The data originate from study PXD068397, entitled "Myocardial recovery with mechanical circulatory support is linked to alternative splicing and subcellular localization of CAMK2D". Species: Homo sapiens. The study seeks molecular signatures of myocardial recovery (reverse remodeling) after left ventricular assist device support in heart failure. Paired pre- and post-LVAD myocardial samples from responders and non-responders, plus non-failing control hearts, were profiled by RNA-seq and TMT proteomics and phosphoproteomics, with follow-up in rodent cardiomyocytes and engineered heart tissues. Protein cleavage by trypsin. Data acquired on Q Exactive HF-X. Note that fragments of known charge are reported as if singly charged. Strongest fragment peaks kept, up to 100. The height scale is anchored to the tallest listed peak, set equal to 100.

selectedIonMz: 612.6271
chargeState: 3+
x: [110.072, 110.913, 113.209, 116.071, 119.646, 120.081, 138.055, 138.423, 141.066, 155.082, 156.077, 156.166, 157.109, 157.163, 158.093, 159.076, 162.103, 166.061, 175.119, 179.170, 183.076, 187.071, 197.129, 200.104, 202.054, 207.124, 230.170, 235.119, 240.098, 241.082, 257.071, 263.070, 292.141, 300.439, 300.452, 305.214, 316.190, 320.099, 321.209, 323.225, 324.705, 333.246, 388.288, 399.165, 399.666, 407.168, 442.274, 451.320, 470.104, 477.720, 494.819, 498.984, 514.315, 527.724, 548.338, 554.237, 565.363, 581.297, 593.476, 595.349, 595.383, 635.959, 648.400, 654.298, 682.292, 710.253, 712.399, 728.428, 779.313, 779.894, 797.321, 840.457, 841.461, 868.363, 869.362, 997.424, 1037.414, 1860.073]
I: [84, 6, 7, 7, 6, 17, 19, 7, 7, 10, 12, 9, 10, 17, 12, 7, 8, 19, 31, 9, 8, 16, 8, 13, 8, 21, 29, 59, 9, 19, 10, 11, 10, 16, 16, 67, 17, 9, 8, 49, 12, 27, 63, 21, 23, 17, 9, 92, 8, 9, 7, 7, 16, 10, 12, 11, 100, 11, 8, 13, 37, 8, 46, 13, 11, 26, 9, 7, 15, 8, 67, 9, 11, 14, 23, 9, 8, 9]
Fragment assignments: 565.363 (y2), 451.320 (y1), 110.072 (imm. H), 305.214 (whole tag), 797.321 (b8), 235.119 (b2), 648.400 (y3-CH4SO), 399.165 (b8++), 207.124 (a2), 120.081 (imm. F), 407.168 (b4), 779.313 (b8-H2O), 868.363 (b9), 654.298 (a7), 548.338 (y2-NH3), 682.292 (b7), 554.237 (b5), 292.141 (b3), 712.399 (y3), 840.457 (y5)
Hits:
  HPGDFGADAQGAM(ox)NK(tmtpro) (almost certain, 99%)
Modified residues: oxidation on M13 and a TMTpro tag on K15 | Monoisotopic mass: 1834.8593 Da | Error: +0.1 ppm | Share of listed intensity explained: 46% | Bond coverage: 11 of 14 | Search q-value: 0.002 | Protein: Myoglobin (MB, P02144) | Protein positions: 120-134 | Observed mass: 1834.859 Da